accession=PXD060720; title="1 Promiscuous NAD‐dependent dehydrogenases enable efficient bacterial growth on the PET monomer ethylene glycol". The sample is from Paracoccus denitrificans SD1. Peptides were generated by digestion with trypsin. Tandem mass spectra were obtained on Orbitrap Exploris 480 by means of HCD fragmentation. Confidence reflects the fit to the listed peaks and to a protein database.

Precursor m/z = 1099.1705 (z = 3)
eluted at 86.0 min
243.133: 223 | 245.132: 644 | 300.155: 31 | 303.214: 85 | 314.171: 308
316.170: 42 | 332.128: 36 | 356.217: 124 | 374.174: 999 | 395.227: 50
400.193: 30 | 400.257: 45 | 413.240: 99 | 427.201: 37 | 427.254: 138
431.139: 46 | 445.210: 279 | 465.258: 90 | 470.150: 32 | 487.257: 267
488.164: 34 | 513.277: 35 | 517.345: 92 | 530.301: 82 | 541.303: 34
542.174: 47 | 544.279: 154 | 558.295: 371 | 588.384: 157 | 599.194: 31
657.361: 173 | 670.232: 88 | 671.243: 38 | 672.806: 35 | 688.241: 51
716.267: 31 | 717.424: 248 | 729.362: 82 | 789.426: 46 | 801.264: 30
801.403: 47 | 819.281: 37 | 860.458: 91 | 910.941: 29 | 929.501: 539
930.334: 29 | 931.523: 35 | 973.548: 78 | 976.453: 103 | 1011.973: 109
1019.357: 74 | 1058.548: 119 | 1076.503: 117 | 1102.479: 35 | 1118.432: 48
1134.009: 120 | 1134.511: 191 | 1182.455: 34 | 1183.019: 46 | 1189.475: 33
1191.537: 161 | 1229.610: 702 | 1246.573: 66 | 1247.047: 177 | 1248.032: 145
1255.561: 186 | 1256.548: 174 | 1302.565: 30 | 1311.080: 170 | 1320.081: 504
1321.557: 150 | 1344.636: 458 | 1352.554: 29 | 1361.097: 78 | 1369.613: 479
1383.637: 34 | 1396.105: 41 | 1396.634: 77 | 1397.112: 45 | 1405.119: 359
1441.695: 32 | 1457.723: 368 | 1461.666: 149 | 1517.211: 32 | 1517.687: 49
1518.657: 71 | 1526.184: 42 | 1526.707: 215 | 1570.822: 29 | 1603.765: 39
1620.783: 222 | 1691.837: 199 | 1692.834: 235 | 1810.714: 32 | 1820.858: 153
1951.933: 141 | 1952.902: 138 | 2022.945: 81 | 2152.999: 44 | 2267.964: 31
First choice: MIELAVEQDDEAMEAYLDGNEPDEATLRK
Match probability: 99%
PTMs: none | Calculated monoisotopic mass: 3294.4908 Da | Mass error: -0.3 ppm | Share of listed intensity explained: 80% | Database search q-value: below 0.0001 | Source protein: Elongation factor G (fusA, A1B023) | Protein's organism: Paracoccus denitrificans | Order not fixed by the main ion series: M1-I2, G19-N20, P22-D23, T26-L27, R28-K29
Peaks accounted for:
IE internal: 243.13
b2: 245.13
AVE internal: 300.16
y2: 303.21
ELA internal: 314.17
EAM internal: 332.13
IEL internal: 356.22
b3: 374.17
ELAV internal: 413.24
IELA internal: 427.25
DDEA internal: 431.14
y8^2: 465.26
b4: 487.26
EQDD internal: 488.16
y4: 517.35
a5: 530.30
b5: 558.30
y5: 588.38
b6: 657.36
y6: 717.42
y13^2: 729.36
y16^2: 910.94
y8: 929.50
y17^2: 976.45
y18^2: 1011.97
y9: 1058.55
y19^2: 1076.50
y20^2: 1134.01
y20^2 M+1: 1134.51
y21-17^2: 1183.02
y21^2: 1191.54
y11: 1229.61
y22-17^2: 1247.05
y22^2: 1255.56
b11-17: 1256.55
y23-18^2: 1311.08
y23^2: 1320.08
y12: 1344.64
y24-17^2: 1361.10
y24^2: 1369.61
y25-18^2: 1396.11
y25-17^2: 1396.63
y25^2: 1405.12
y13: 1457.72
y26^2: 1461.67
y27-17^2: 1517.69
y27^2: 1526.18
y14-17: 1603.77
y14: 1620.78
y15: 1691.84
y15 M+1: 1692.83
y16: 1820.86
y17: 1951.93
y18: 2022.95